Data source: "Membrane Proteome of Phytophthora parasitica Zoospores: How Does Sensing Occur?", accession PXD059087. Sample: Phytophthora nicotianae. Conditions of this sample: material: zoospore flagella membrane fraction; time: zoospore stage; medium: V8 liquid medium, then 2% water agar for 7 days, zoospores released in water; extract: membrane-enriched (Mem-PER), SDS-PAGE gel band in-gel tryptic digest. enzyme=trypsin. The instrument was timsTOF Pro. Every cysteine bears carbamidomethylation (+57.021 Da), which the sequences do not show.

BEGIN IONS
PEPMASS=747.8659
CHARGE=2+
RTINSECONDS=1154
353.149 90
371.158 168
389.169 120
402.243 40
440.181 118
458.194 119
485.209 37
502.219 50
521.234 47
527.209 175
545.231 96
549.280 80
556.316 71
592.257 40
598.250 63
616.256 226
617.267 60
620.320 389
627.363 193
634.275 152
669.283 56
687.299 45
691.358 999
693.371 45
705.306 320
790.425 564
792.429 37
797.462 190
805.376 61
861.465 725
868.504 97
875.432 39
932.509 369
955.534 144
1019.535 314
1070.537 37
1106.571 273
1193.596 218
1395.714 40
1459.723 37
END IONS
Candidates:
- (ac)-ASTSSSAAVAAM(ox)VQR 0.99
Modified residues: acetylation on the N-terminus and oxidation on M12; Calculated mass: 1493.7144 Da; Precursor error: +1.9 ppm; Explained intensity: 83%
Fragment annotation: 371.16 -> b4-H2O, 389.17 -> b4, 402.24 -> y3, 458.19 -> b5-H2O, 549.28 -> y4, 616.26 -> b7-H2O, 620.32 -> y5, 627.36 -> y6-CH4SO, 634.28 -> b7, 687.30 -> b8-H2O, 691.36 -> y6, 705.31 -> b8, 790.43 -> y7, 797.46 -> y8-CH4SO, 861.47 -> y8, 868.50 -> y9-CH4SO, 932.51 -> y9, 955.53 -> y10-CH4SO, 1019.54 -> y10, 1106.57 -> y11, 1193.60 -> y12